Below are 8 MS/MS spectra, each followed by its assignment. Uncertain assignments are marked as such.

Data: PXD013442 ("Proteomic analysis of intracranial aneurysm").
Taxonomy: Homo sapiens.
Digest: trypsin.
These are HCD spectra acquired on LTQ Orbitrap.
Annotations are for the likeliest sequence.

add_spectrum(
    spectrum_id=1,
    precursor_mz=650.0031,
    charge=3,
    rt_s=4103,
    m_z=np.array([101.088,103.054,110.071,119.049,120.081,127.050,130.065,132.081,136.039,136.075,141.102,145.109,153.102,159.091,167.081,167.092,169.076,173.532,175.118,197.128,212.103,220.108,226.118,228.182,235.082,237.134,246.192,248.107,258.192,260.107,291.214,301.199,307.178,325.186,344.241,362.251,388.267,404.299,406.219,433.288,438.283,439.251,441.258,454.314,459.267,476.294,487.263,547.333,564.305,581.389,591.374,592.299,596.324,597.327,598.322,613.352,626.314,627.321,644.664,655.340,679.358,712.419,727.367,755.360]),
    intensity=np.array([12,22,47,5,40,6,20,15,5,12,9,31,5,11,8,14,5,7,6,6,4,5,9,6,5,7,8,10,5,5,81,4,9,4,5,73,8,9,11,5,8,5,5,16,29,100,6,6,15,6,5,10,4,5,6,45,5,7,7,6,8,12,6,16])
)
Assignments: 291.214 = y1 +K(+144.10), 362.251 = y2 +A, 476.294 = y3 +N, 613.352 = y4 +H, 307.178 = y4++, 712.419 = y5 +V, 597.327 = y10++, 406.219 = b2 +(+144.10)-FN, 592.299 = b3 +W, 755.360 = b4 +Y, 344.241 = y2-H2O, 459.267 = y3-NH3, 596.324 = y4-NH3, 564.305 = a3, 727.367 = a4, 237.134 = VH internal, 110.071 = immonium H, 120.081 = immonium F, 136.075 = immonium Y, 159.091 = immonium W, 145.109 = tag ion
Putative peptide: (+144.10)-FNWYVD(-18.01)GVEVHNAK(+144.10)
Certainty: about even, 50%
Alternative assignments: (+144.10)-FNWYVDGVE(-18.01)VHNAK(+144.10) [less likely, 35%]

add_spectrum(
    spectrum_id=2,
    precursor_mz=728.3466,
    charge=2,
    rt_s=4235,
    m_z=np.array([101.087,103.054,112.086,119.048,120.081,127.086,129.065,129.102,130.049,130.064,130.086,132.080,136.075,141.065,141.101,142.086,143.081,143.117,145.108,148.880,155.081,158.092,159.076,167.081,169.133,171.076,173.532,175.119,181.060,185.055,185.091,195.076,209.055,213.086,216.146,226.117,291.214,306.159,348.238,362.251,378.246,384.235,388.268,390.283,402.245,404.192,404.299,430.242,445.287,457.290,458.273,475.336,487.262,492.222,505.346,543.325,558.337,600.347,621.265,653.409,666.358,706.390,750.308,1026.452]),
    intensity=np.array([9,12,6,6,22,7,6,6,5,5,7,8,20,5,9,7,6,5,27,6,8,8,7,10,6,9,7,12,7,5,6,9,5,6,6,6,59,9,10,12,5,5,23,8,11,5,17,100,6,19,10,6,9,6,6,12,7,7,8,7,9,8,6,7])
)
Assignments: 175.119 = y1 +R, 306.159 = y2 +M, 492.222 = y3 +E(+57.02), 621.265 = y4 +E, 750.308 = y5 +E, 1026.452 = y7 +LY, 430.242 = b3 +(+144.10)-LGD, 543.325 = b4 +L, 706.390 = b5 +Y, 158.092 = y1-NH3, 402.245 = a3, 112.086 = immonium R-NH3, 136.075 = immonium Y, 145.108 = tag ion
Putative peptide: (+144.10)-LGDLYEEE(+57.02)MR
Certainty: more likely than not, 65%
Alternative assignments: (+144.10)-LGDLYEE(+57.02)EMR [less likely, 5%]

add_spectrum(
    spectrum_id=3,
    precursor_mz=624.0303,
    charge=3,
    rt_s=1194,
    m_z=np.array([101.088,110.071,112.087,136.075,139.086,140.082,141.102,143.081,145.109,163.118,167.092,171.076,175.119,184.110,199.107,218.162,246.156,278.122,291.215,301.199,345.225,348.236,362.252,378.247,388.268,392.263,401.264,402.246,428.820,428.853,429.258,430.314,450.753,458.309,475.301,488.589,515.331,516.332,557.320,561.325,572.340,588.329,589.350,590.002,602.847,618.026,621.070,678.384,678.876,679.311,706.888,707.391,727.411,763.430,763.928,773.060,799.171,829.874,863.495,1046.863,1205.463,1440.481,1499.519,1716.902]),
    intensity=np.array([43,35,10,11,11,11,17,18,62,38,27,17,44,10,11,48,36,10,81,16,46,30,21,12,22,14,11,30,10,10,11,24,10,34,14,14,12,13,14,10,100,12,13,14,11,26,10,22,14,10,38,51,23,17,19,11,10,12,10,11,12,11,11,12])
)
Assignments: 291.215 = y1 +K(+144.10), 392.263 = y2 +T, 475.301 = y5++ +K(+144.10)E(+57.02)V, 572.340 = y7++ +GH, 678.384 = y9++ +PD, 706.888 = y10++ +G, 763.430 = y11++ +I, 246.156 = b1 +(+144.10)-T, 345.225 = b2 +V, 458.309 = b3 +I, 515.331 = b4 +G, 727.411 = b6 +PD, 218.162 = a1, 430.314 = a3, 618.026 = p-H2O+++, 110.071 = immonium H, 145.109 = tag ion, 707.391 = y10++ 13C, 763.928 = y11++ 13C
Putative peptide: (+144.10)-TVIGPDGHK(+144.10)E(+57.02)VTK(+144.10)
Certainty: about even, 50%
Alternative assignments: (+144.10)-TVIGPDGH(+57.02)K(+144.10)EVTK(+144.10) [less likely, 20%]

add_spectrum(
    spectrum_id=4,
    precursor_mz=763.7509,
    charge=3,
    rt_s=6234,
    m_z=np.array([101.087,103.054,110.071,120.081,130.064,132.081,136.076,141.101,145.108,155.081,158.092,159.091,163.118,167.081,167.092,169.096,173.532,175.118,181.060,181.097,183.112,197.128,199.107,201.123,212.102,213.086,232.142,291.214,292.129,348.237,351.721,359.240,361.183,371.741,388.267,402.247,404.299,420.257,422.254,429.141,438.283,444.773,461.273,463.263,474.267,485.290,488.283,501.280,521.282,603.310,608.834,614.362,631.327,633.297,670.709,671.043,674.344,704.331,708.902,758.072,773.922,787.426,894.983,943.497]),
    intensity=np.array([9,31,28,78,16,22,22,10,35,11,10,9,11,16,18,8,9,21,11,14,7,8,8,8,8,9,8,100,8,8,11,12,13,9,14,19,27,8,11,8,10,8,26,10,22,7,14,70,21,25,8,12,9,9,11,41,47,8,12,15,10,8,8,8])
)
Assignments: 175.118 = y1 +R, 359.240 = y3 +LA, 488.283 = y4 +E, 708.902 = y11++, 501.280 = b3 +(+144.10)-LQD, 614.362 = b4 +L, 943.497 = b7 +EEA, 158.092 = y1-NH3, 145.108 = tag ion
Putative peptide: (+144.10)-LQDLEEALQQSK(+144.10)EELAR as its M+1 isotope
Certainty: more likely than not, 75%

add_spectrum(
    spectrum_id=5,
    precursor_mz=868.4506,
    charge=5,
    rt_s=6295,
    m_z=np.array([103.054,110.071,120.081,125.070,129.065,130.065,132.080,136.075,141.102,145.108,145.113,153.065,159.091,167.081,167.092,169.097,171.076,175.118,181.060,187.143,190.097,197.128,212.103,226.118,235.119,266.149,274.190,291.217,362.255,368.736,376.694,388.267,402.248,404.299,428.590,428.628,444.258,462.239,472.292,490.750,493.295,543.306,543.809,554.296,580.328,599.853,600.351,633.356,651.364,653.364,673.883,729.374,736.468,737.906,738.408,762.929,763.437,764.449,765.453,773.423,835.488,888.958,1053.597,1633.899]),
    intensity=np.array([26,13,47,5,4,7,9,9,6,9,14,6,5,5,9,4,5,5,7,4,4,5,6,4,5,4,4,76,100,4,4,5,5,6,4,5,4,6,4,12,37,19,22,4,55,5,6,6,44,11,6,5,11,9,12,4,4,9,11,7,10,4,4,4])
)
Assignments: 291.217 = y1 +K(+144.10), 362.255 = y2 +A, 493.295 = y3 +M, 580.328 = y4 +S, 651.364 = y5 +A, 764.449 = y6 +L, 835.488 = y7 +A, 653.364 = y17+++, 736.468 = b4, 368.736 = b4++, 543.306 = b7++ +PHD, 599.853 = b8++ +I, 737.906 = b10++ +FE, 773.423 = b11++ +A, 274.190 = y1-NH3, 633.356 = y5-H2O, 235.119 = PH internal, 110.071 = immonium H, 120.081 = immonium F, 136.075 = immonium Y, 543.809 = b7++ 13C, 600.351 = b8++ 13C, 738.408 = b10++ 13C, 765.453 = y6 13C
Putative peptide: (+144.10)-YGVK(+144.10)PHDIFEANDLFENTN(+0.98)HTQVQSTLLALASMAK(+144.10) as its M+2 isotope
Certainty: less likely, 25%
Alternative assignments: (+144.10)-YGVK(+144.10)PHDIFEANDLFEN(+0.98)TNHTQVQSTLLALASMAK(+144.10) as its M+2 isotope [less likely, 25%]; (+144.10)-YGVK(+144.10)PHDIFEAN(+0.98)DLFENTNHTQVQSTLLALASMAK(+144.10) as its M+2 isotope [less likely, 20%]; (+144.10)-YGVK(+144.10)PHDIFEANDLFENTNHTQVQSTLLALASMAK(+144.10) as its M+3 isotope [less likely, 10%]

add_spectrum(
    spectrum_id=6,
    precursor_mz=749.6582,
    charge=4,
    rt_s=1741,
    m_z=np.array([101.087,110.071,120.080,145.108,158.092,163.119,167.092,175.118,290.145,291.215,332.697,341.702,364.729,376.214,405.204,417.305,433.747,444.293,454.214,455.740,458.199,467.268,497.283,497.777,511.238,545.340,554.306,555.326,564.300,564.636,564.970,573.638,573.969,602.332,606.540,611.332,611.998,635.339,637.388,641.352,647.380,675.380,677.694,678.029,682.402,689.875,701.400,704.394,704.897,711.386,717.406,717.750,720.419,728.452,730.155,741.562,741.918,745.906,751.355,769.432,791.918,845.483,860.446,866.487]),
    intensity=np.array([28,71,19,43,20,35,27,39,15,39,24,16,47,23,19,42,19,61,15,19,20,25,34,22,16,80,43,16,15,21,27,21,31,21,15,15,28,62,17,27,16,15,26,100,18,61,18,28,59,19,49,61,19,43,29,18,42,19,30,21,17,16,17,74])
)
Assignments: 175.118 = y1 +R, 444.293 = y4 +VVA, 545.340 = y5 +T, 682.402 = y6 +H, 341.702 = y6++, 769.432 = y7 +S, 866.487 = y8 +P, 433.747 = y8++, 860.446 = y21+++, 417.305 = b1 +(+144.10)-K(+144.10), 728.452 = b4 +PVD, 364.729 = b4++, 704.394 = b8++, 573.638 = b10+++ +C(+71.04)H, 611.332 = b11+++ +L, 677.694 = b13+++ +AQ, 158.092 = y1-NH3, 332.697 = y6-H2O++, 376.214 = y7-H2O++, 110.071 = immonium H, 145.108 = tag ion, 573.969 = b10+++ 13C
Putative peptide: (+144.10)-K(+144.10)PVDEYK(+144.10)DC(+71.04)HLAQVPSHTVVAR
Certainty: more likely than not, 70%

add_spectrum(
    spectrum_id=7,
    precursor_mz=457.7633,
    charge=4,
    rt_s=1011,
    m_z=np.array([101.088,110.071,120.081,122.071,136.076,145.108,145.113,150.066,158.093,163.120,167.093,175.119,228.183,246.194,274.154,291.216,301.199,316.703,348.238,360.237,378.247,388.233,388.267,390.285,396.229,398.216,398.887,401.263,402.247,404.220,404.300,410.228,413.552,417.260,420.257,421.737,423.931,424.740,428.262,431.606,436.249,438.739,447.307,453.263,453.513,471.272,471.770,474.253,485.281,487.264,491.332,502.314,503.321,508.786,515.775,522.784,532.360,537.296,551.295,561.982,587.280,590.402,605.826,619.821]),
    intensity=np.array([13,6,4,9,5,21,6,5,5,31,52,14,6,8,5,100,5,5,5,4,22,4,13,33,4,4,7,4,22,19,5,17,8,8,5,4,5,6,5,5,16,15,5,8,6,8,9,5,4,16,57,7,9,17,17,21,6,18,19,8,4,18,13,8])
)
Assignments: 291.216 = y1 +K(+144.10), 390.285 = y2 +V, 491.332 = y3 +T, 590.402 = y4 +V, 428.262 = y7++ +GAH, 274.154 = b1 +(+144.10)-E, 438.739 = b5++, 487.264 = b6++ +P, 515.775 = b7++ +G, 551.295 = b8++ +A, 619.821 = b9++ +H, 413.552 = b9+++, 453.263 = p-H2O++++, 417.260 = SGK(+144.10) internal, 110.071 = immonium H, 453.513 = p-H2O++++ 13C
Putative peptide: (+144.10)-EE(+57.02)SGK(+144.10)PGAHVTVK(+144.10)
Certainty: less likely, 30%
Alternative assignments: (+144.10)-EESGK(+144.10)PGAH(+57.02)VTVK(+144.10) [less likely, 30%]

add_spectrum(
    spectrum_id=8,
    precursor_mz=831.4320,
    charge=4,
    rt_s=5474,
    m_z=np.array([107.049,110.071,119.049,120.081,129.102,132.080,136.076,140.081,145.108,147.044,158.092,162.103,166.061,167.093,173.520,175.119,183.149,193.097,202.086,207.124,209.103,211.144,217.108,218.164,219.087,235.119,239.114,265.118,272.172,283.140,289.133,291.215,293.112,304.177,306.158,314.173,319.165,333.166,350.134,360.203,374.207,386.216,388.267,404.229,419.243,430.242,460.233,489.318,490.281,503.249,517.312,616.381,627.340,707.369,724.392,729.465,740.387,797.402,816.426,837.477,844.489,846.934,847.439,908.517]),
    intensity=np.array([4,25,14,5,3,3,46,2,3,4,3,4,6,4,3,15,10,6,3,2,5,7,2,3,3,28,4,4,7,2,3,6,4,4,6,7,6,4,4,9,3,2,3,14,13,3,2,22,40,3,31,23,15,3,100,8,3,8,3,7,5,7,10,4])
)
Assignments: 175.119 = y1 +R, 306.158 = y2 +M, 419.243 = y3 +I, 490.281 = y4 +A, 627.340 = y5 +H, 314.173 = y5++, 724.392 = y6 +P, 837.477 = y7 +L, 908.517 = y8 +A, 404.229 = b3 +(+144.10)-TTG, 517.312 = b4 +I, 616.381 = b5 +V, 729.465 = b6 +L, 844.489 = b7 +D, 740.387 = b14++, 797.402 = b15++ +N, 846.934 = b16++ +V, 158.092 = y1-NH3, 289.133 = y2-NH3, 707.369 = y6-NH3, 386.216 = b3-H2O, 218.164 = a1, 489.318 = a4, 183.149 = PI-CO internal, 207.124 = PH-CO internal, 209.103 = HA internal, 211.144 = PI internal, 235.119 = PH internal, 239.114 = TH internal, 265.118 = YE-CO internal, 293.112 = YE internal, 350.134 = YEG internal, 374.207 = PIY internal, 503.249 = PIYE internal, 110.071 = immonium H, 136.076 = immonium Y, 145.108 = tag ion, 847.439 = b16++ 13C
Putative peptide: (+144.10)-TTGIVLDSGD(-18.01)GVTHNVPIYEGYALPHAIMR
Certainty: about even, 55%
Alternative assignments: (+144.10)-TTGIVLDS(-18.01)GDGVTHNVPIYEGYALPHAIMR [less likely, 15%]; (+144.10)-TTGIVLDSGDGVT(-18.01)HNVPIYEGYALPHAIMR [less likely, 15%]